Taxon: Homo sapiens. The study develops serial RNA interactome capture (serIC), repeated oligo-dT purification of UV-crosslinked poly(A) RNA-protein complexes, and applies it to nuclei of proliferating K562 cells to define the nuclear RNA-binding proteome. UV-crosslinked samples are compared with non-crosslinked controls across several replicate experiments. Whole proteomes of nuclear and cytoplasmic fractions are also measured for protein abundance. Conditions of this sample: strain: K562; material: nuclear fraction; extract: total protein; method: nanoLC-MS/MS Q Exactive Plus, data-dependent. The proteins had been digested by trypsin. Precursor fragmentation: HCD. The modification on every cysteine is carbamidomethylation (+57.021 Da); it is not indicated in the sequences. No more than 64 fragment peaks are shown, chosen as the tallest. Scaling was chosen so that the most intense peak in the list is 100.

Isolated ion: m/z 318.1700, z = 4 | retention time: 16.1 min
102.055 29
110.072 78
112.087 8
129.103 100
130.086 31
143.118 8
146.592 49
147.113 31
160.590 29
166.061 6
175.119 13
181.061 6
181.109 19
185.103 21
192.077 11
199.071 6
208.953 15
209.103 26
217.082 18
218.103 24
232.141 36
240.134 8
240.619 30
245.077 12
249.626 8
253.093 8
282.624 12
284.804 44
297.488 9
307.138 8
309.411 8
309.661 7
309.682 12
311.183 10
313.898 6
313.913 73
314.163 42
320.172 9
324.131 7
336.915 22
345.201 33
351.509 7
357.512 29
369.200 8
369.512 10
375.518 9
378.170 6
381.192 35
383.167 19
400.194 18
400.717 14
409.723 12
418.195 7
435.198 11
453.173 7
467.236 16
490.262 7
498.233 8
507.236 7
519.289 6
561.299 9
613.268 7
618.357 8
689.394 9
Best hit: KAHDEAVRSEK (99%)
Monoisotopic mass: 1268.6473 Da
Share of listed intensity explained: 54%
Bonds covered: 8 of 10
Organism: Homo sapiens
Observed mass: 1268.651 Da
Order not fixed by the main ion series: R8-E10
Peak identities: 129.103: y1-H2O; 110.072: immonium H; 313.913: parent-NH3^4+; 314.163: parent-NH3^4+ isotope; 381.192: y10^3+; 345.201: y6^2+; 130.086: y1-NH3; 147.113: y1; 102.055: immonium E; 357.512: y9^3+; 160.590: b3-NH3^2+; 467.236: y8^2+; 400.717: y7-H2O^2+; 309.682: y5^2+; 409.723: y7^2+; 282.624: b5-NH3^2+; 435.198: b4-NH3; 689.394: y6; 320.172: b3-NH3; 112.087: immonium R-NH3; 618.357: y5; 453.173: internal AHDE; 324.131: internal AHD; 519.289: y4